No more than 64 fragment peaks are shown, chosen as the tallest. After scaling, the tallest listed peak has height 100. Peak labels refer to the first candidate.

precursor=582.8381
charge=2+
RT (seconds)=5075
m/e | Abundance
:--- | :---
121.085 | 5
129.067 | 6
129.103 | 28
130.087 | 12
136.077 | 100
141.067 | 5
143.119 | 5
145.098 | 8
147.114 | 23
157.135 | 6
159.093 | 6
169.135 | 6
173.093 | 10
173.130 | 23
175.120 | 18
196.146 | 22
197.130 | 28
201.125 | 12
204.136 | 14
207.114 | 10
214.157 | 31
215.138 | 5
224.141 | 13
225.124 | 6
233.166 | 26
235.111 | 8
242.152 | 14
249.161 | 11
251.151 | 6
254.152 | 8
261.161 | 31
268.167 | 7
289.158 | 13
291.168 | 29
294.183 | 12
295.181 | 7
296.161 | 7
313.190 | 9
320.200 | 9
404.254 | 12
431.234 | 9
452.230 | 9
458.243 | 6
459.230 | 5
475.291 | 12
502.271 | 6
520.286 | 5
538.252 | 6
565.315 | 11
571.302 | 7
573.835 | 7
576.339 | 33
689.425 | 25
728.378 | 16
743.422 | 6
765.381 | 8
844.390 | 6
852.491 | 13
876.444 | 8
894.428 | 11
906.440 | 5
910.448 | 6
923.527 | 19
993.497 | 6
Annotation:
147.114,y1 +K
204.136,y2 +G
291.168,y3 +S
404.254,y4 +L
475.291,y5 +A
576.339,y6 +T
689.425,y7 +I
852.491,y8 +Y
923.527,y9 +A
242.152,b2 +QL
313.190,b3 +A
129.103,y1-H2O
130.087,y1-NH3
224.141,b2-H2O
225.124,b2-NH3
295.181,b3-H2O
296.161,b3-NH3
458.243,b4-H2O
459.230,b4-NH3
743.422,b7-H2O
214.157,a2
573.835,prec-H2O 2+
145.098,int. TA-CO
173.093,int. TA
173.130,int. LS-CO
201.125,int. LS
207.114,int. AY-CO
235.111,int. AY
136.077,Y immonium
Interpretation: QLAYITALSGK
P(correct): 99%
Next best: none in contention
Chemical formula: C53H89N13O16
Precursor mass error: +5.7 ppm
Matched intensity: 59%
Bonds covered: 9 of 10
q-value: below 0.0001
Precursor neutral mass: 1163.662 Da

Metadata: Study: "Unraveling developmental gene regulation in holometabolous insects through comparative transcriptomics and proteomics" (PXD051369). The sample is from Bombyx mori. Conditions of this sample: material: whole animal; time: egg, freshly laid (white); stage: egg. The sample was digested using trypsin. Instrument and fragmentation method: Orbitrap Exploris 480, HCD.